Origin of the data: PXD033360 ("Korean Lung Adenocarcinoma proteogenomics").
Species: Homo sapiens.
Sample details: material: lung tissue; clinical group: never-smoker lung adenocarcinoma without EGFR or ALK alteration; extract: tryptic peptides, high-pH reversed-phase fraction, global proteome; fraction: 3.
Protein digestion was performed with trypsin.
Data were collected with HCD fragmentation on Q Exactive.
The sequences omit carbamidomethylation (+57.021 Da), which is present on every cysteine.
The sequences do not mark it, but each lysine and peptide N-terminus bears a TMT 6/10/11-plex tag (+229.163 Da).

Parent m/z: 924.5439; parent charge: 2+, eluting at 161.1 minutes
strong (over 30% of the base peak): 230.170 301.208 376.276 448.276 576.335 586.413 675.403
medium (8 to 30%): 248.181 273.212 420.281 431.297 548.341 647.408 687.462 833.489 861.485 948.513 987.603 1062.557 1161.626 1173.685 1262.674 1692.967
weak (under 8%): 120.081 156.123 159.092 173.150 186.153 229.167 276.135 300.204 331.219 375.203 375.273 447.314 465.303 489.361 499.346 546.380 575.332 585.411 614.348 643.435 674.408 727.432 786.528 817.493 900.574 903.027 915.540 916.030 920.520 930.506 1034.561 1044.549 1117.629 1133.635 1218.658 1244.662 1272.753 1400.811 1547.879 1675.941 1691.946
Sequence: AFQVWSNVTPLK, confident, 99%
Chemical formula: C82[13C]8H140N18[15N]2O21
Mass error: +1.2 ppm
Explained intensity: 86%
Cleavages seen: 11 of 11
From protein: Macrophage metalloelastase (MMP12, P39900)
Protein positions: 137-148
Taxon: Homo sapiens
Neutral mass: 1847.073 Da
Residues whose order the peaks leave open: none
Ions assigned: imm F 120.08 | imm W 159.09 | tag ion 230.17 | a1 273.21 | internal FQ 276.14 | b1 301.21 | internal FQV 375.20 | y1 376.28 | a2 420.28 | b2 448.28 | y2 489.36 | a3 548.34 | b3 576.34 | y3 586.41 | a4 647.41 | b4 675.40 | y4 687.46 | y5 786.53 | a5 833.49 | b5 861.49 | y6 900.57 | precursor-H2O^2 915.54 | precursor-NH3^2 916.03 | a6 920.52 | b6-H2O 930.51 | b6 948.51 | y7 987.60 | a7 1034.56 | b7-H2O 1044.55 | b7 1062.56 | a8 1133.64 | b8 1161.63 | y8 1173.69 | b9-H2O 1244.66 | b9 1262.67 | y9 1272.75 | y10 1400.81 | y11 1547.88